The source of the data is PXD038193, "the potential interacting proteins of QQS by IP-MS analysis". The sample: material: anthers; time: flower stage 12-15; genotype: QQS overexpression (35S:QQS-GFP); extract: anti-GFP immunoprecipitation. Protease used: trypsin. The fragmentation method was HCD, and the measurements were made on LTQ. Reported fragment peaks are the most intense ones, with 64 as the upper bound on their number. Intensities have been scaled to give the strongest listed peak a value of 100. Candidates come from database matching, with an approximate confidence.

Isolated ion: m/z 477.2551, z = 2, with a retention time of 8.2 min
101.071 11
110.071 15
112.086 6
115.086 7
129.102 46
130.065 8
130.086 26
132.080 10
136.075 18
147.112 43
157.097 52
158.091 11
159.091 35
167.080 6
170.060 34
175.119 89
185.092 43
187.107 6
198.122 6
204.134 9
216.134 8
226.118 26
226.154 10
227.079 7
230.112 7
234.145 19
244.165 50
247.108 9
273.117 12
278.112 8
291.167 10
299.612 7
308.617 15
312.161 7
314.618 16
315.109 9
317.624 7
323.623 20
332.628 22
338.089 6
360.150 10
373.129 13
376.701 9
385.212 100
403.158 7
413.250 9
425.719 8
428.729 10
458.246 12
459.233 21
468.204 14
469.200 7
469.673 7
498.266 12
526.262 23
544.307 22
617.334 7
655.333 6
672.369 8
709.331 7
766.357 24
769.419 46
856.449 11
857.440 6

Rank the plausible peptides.
PSPQSGGVPK
Certainty: confident

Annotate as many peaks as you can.
101.071 immonium Q | 129.102 y1-H2O | 130.086 y1-NH3 | 147.112 y1 | 157.097 a2 | 167.080 b2-H2O | 185.092 b2 | 226.154 y2-H2O | 244.165 y2 | 273.117 internal-QSG | 376.701 y8-NH3++ | 385.212 y8++ | 428.729 y9++ | 526.262 internal-PQSGGV | 544.307 y6 | 672.369 y7 | 769.419 y8 | 856.449 y9

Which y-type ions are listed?
y1, y2, y6, y7, y8 and y9.